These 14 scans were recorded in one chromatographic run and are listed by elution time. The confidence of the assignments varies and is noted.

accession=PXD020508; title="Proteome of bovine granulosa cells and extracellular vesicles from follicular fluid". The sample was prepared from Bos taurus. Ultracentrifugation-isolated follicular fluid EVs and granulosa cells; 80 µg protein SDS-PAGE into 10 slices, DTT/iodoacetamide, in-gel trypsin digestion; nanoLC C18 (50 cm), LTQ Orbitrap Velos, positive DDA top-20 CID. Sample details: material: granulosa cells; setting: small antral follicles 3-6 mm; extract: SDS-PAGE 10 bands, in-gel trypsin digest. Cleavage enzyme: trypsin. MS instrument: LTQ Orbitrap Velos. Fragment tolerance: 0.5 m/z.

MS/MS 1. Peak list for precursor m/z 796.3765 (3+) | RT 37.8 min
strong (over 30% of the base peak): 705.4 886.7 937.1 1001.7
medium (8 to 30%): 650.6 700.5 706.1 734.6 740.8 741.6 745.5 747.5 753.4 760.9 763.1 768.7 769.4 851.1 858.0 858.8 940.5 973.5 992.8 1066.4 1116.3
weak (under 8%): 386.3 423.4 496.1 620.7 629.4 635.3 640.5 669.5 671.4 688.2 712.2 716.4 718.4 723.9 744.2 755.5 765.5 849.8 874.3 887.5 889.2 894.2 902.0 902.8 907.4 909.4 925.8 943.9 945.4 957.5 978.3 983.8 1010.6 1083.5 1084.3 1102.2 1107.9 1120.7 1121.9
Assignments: 1010.6 -> y_9; 705.4 -> y_13++; 740.8 -> y_14++; 858.0 -> y_16++; 886.7 -> y_17++; 937.1 -> y_18++; 1001.7 -> y_19++; 1066.4 -> y_20++; 386.3 -> b_4; 907.4 -> b_9; 978.3 -> b_10; 902.0 -> b_18++; 945.4 -> b_19++; 1120.7 -> y_10-H2O
Assignment: AGQEETGFSAPSSQPAKESHSVR (highly likely)
Modified residues: none; Error: -3.0 ppm; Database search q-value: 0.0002

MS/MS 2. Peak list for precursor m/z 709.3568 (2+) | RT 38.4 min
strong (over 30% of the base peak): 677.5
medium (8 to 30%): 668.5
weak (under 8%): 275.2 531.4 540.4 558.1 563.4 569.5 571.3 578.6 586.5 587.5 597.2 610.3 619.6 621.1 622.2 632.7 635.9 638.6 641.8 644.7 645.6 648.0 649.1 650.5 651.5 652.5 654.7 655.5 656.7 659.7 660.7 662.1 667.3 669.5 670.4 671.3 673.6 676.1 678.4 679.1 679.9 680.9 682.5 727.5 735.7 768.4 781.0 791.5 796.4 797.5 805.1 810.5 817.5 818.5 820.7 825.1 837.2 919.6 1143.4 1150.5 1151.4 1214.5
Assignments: 275.2 -> y_3; 622.2 -> y_6; 796.4 -> b_8; 1143.4 -> b_11; 1214.5 -> b_12; 679.1 -> b_7-H2O; 797.5 -> b_8 13C
Assignment: RPGEEGAVM(ox)SLAGK (highly likely)
Modified residues: oxidation on M9; Error: -2.9 ppm; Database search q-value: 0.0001

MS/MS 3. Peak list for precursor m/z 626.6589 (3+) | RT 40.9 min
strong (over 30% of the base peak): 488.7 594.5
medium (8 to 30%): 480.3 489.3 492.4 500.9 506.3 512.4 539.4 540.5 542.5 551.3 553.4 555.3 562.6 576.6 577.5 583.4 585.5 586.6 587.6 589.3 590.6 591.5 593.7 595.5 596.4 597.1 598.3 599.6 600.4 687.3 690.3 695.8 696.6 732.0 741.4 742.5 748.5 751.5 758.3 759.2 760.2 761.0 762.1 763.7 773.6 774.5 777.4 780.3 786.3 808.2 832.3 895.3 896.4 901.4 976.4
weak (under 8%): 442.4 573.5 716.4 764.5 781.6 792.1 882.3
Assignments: 690.3 -> y_6; 777.4 -> y_7; 489.3 -> y_9++; 901.4 -> b_8; 500.9 -> b_9++; 594.5 -> b_11++; 442.4 -> b_8-H2O++; 551.3 -> b_10++ or y_15+++; 589.3 -> y_5 or y_11++
Assignment: LLC(cam)GKETVVTSTTEPSR (highly likely)
Modified residues: carbamidomethylation on C3; Error: -0.8 ppm; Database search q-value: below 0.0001

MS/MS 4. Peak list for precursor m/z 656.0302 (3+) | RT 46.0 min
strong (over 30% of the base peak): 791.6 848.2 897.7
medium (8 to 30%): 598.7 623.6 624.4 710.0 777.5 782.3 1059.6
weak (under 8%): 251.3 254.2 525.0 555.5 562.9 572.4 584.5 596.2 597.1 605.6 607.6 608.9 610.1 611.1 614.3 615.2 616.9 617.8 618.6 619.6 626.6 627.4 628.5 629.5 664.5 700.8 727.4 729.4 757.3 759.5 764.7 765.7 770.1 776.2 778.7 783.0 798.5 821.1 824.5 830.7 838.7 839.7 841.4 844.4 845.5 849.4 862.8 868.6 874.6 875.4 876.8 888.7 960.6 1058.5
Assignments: 664.5 -> y_5; 777.5 -> y_6; 616.9 -> y_10++; 710.0 -> y_12++; 791.6 -> y_13++; 848.2 -> y_14++; 897.7 -> y_15++; 598.7 -> y_15+++; 782.3 -> y_13-H2O++; 254.2 -> b_3-H2O; 778.7 -> y_6 13C
Assignment: ATVIYEGERVAIQNKFK (highly likely)
Modified residues: none; Error: +0.2 ppm; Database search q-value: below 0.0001

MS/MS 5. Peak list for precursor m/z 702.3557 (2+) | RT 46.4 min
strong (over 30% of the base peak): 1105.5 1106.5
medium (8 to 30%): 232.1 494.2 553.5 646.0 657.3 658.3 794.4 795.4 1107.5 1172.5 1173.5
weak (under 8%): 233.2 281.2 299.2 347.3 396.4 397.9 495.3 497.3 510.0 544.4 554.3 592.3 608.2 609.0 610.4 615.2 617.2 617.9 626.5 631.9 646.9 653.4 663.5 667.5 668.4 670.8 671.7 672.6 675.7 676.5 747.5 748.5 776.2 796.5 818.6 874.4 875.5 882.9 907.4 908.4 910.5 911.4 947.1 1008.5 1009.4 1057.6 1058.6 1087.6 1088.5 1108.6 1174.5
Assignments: none
Assignment: AWHDVDALFTTK (about even); else LWVMHGAVMFGR (less likely)
Another sequence also explains some of the peaks.

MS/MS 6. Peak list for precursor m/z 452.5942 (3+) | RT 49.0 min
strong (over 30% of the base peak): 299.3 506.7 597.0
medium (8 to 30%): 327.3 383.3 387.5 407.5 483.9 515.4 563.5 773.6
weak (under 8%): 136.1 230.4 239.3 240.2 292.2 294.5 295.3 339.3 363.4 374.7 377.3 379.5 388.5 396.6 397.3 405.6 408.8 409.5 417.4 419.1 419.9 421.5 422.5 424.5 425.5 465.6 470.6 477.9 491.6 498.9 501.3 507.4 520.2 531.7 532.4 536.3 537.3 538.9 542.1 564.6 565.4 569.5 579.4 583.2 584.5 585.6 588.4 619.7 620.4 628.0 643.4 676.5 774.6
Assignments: 407.5 -> y_3; 506.7 -> y_4; 563.5 -> y_5; 676.5 -> y_6; 773.6 -> y_7; 387.5 -> y_7++; 515.4 -> y_9++; 597.0 -> y_10++; 327.3 -> b_2; 299.3 -> a_2; 564.6 -> y_5 13C; 774.6 -> y_7 13C
Assignment: YYQKPIGVLFK (almost certain)
Modified residues: none; Error: -3.0 ppm; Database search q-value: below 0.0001

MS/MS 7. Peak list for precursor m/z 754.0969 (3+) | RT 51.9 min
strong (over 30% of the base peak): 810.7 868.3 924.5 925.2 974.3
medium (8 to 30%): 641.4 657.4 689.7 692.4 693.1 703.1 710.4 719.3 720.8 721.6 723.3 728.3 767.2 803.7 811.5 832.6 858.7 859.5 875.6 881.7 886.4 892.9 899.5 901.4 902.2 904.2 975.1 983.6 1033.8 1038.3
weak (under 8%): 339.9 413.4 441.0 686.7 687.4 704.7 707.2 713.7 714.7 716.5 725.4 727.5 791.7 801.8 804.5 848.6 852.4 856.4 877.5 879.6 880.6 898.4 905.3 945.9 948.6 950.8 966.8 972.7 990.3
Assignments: 925.2 -> y_9; 1038.3 -> y_10; 703.1 -> y_13++; 810.7 -> y_16++; 868.3 -> y_17++; 924.5 -> y_18++; 974.3 -> y_19++; 692.4 -> y_20+++; 728.3 -> b_7; 856.4 -> b_9; 767.2 -> b_8-H2O or y_15++
Assignment: GQKVLDSGAPIRIPVGPETLGR (highly likely)
Modified residues: none; Error: -0.5 ppm; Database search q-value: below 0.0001

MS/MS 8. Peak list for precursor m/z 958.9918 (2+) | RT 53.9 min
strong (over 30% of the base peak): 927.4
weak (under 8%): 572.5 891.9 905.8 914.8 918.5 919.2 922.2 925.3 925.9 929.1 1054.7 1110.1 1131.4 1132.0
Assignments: none
Assignment: SLNVQEM(ox)LREEVLNAR (about even)

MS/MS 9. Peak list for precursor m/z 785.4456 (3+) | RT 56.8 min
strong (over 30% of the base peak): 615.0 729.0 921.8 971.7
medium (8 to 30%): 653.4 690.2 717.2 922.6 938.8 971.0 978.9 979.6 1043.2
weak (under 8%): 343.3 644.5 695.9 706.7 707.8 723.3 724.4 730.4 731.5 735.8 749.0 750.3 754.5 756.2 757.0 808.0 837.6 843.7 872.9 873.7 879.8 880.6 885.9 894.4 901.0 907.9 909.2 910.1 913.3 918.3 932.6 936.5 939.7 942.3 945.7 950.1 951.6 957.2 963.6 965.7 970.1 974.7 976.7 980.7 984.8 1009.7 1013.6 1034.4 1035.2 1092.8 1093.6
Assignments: 717.2 -> y_13++; 837.6 -> y_15++; 921.8 -> y_17++; 615.0 -> y_17+++; 978.9 -> y_18++; 1043.2 -> y_19++; 1092.8 -> y_20++; 729.0 -> y_20+++; 653.4 -> y_18+++ or a_7
Assignment: AVVQDPALKPLALVYGEATSRR (highly likely)
Modified residues: none; Error: +1.4 ppm; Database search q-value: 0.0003

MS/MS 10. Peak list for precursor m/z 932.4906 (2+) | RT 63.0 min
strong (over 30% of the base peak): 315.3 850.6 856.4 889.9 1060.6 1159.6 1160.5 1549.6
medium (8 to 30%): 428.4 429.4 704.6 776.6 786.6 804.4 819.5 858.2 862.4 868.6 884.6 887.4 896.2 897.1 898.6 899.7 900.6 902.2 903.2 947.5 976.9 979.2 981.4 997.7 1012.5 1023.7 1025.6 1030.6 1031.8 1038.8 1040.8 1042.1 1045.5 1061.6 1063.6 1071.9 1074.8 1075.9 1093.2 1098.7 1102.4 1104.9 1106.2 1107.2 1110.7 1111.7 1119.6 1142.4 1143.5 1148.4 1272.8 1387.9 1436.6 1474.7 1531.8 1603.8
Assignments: 315.3 -> y_3; 428.4 -> y_4; 704.6 -> y_6; 819.5 -> y_7; 947.5 -> y_8; 1060.6 -> y_9; 1159.6 -> y_10; 1272.8 -> y_11; 1387.9 -> y_12; 1474.7 -> y_13; 1603.8 -> y_14; 804.4 -> b_7; 1045.5 -> b_9; 1436.6 -> b_12; 1549.6 -> b_13; 1142.4 -> b_10-H2O; 1143.5 -> b_10-NH3; 1531.8 -> b_13-H2O; 1061.6 -> y_9 13C
Assignment: YPESDLVLQDYLIPAK (almost certain)
Modified residues: none; Error: +0.0 ppm; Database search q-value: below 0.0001

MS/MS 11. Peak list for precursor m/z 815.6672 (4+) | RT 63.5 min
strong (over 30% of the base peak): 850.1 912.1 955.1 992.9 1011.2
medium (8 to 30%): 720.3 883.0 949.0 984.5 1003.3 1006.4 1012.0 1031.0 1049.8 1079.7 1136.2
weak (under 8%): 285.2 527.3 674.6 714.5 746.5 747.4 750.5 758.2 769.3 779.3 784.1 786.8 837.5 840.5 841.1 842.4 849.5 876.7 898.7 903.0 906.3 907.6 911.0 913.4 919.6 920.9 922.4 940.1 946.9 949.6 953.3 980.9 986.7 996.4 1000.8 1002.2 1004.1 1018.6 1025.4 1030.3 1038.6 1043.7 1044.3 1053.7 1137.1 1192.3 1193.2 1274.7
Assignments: 837.5 -> y_7; 984.5 -> y_8; 1011.2 -> y_17++; 1079.7 -> y_18++; 720.3 -> y_18+++; 1136.2 -> y_19++; 850.1 -> y_21+++; 883.0 -> y_22+++; 912.1 -> y_23+++; 955.1 -> y_24+++; 992.9 -> y_25+++; 1031.0 -> y_26+++; 1049.8 -> y_27+++; 285.2 -> b_3; 527.3 -> b_5; 949.0 -> y_24-H2O+++
Assignment: LGNLESVYIIHPEDVAHLFKFEGSYPER (almost certain)
Modified residues: none; Error: +1.4 ppm; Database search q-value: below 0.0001

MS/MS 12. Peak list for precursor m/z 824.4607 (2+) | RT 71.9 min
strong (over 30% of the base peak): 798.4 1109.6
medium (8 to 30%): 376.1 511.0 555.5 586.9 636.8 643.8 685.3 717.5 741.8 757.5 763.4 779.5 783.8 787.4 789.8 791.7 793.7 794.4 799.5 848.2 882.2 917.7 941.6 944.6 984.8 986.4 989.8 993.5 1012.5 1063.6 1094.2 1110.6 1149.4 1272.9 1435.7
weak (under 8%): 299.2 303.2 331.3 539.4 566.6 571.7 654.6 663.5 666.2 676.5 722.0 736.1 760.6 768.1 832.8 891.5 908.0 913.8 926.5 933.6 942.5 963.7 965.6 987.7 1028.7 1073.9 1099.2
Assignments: 685.3 -> y_5; 798.4 -> y_6; 1012.5 -> y_8; 1109.6 -> y_9; 555.5 -> y_9++; 636.8 -> y_10++; 1435.7 -> y_11; 376.1 -> b_3; 539.4 -> b_4; 963.7 -> b_8; 799.5 -> y_6 13C; 1110.6 -> y_9 13C
Assignment: VLYYPTLLYTVFR (almost certain)
Modified residues: none; Error: -0.2 ppm; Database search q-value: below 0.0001

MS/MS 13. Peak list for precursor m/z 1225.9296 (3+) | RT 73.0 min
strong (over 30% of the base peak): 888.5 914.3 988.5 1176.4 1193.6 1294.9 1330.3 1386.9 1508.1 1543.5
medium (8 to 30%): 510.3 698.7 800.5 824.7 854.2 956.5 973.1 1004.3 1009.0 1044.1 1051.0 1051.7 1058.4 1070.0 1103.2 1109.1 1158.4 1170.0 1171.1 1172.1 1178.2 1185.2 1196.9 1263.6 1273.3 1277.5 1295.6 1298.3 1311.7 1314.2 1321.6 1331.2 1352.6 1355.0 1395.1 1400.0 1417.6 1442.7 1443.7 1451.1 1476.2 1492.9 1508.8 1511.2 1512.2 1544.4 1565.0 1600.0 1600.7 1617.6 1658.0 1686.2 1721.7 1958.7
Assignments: 888.5 -> y_7; 1051.7 -> y_8; 800.5 -> y_13++; 914.3 -> y_16++; 1158.4 -> y_20++; 1193.6 -> y_21++; 1294.9 -> y_23++; 1330.3 -> y_24++; 1386.9 -> y_25++; 1451.1 -> y_26++; 1508.1 -> y_27++; 1543.5 -> y_28++; 1686.2 -> y_31++; 1721.7 -> y_32++; 1395.1 -> b_27++; 1492.9 -> b_29++; 1263.6 -> y_10-H2O; 1442.7 -> b_15-H2O; 973.1 -> b_20-H2O++; 1443.7 -> b_15-NH3 or b_28++; 1600.0 -> y_29++ or y_13
Assignment: AYAGDIANQLASDAVQIFGGNGFNTEYPVEKLM(ox)R (highly likely)
Modified residues: oxidation on M33; Error: -0.1 ppm; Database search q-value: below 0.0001

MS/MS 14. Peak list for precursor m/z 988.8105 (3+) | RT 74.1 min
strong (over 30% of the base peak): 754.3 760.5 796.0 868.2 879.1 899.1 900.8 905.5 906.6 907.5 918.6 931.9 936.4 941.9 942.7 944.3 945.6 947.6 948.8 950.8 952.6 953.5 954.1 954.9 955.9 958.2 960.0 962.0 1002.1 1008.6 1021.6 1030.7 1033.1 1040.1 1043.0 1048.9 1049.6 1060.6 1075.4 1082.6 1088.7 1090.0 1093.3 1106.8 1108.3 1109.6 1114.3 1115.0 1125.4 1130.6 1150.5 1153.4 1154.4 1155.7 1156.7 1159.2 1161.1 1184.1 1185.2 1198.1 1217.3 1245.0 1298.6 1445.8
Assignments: 754.3 -> y_6; 1082.6 -> y_9; 1298.6 -> y_11; 1445.8 -> y_12; 900.8 -> y_15++; 1088.7 -> y_18++; 1217.3 -> y_20++; 760.5 -> b_13++; 941.9 -> b_16++; 1155.7 -> b_20++
Assignment: FVGDIKEDLFHFAFESITNVM(ox)FGER (highly likely)
Modified residues: oxidation on M21; Error: -2.3 ppm; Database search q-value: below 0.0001